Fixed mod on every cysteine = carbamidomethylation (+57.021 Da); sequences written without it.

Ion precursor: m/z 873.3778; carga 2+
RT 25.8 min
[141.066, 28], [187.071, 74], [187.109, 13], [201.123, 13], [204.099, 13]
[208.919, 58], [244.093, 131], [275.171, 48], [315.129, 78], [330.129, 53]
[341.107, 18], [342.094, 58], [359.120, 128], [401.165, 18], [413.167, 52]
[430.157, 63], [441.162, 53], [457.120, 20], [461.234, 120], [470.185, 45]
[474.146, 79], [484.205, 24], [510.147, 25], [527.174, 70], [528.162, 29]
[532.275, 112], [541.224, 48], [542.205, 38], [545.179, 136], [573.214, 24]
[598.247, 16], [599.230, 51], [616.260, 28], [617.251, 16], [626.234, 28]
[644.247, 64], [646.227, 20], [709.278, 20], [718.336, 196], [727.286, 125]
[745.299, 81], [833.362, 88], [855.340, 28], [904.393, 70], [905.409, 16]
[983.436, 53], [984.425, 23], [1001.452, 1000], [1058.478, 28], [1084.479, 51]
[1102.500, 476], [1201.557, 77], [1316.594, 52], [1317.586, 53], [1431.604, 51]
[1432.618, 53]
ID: ADQDDVTPADGEAGEQK (prob. 99%)
Modifications: none
Chemical formula: C69H108N20O33
Calculated monoisotopic mass: 1744.7388 Da
Mass error: +1.3 ppm
Explained intensity: 81%
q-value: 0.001
From protein: SpoIIIJ-associated protein (RAM_48010, A0A9R0PGQ1)
Residues: 10-26
Neutral mass: 1744.741 Da
Termini: one end was not made by the enzyme
Order not fixed by the main ion series: A1-D2, G11-E12, G14-E15, Q16-K17
Explained peaks:
187.071,b2
201.123,int. VT
244.093,int. DQ
275.171,y2
315.129,b3
330.129,int. DDV
359.120,int. DQD
430.157,b4
461.234,y4
470.185,int. PADGE
474.146,int. DQDD
527.174,b5-H2O
528.162,b5-NH3
532.275,y5
541.224,int. PADGEA
545.179,b5
616.260,a6
644.247,b6
718.336,y7
727.286,b7-H2O
745.299,b7
833.362,y8
904.393,y9
983.436,y10-H2O
984.425,y10-NH3
1001.452,y10
1084.479,y11-H2O
1102.500,y11
1201.557,y12
1316.594,y13

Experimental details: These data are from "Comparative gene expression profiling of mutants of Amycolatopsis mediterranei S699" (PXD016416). The sample is from Amycolatopsis mediterranei S699. Recorded for this sample: material: cells. The enzyme used for digestion was trypsin. MS instrument: Q Exactive.